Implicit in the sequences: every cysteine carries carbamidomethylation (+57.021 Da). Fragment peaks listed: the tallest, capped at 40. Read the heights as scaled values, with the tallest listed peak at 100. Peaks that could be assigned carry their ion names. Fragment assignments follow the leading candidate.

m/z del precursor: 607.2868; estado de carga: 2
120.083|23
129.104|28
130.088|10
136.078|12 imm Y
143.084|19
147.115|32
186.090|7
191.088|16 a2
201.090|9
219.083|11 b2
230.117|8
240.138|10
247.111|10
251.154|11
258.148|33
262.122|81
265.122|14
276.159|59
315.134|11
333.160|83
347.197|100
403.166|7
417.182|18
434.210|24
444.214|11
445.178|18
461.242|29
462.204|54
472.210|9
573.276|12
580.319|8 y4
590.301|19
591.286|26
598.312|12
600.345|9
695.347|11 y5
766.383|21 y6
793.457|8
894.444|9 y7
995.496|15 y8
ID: SMTQADIYER
P(correct): 0.90
Formula: C50H80N14O19S; Calculated monoisotopic mass: 1212.5445 Da; Explained intensity: 11%; Cleavages seen: 5 of 9; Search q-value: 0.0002; Protein's organism: Brochothrix thermosphacta; Neutral mass: 1212.559 Da

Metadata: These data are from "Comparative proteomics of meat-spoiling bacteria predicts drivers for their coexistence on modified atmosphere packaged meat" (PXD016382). Recorded for this sample: material: bacterial cells; medium: meat simulation medium; time: exponential growth phase. Protein cleavage by trypsin. Instrument: Q Exactive HF-X; fragmentation: HCD.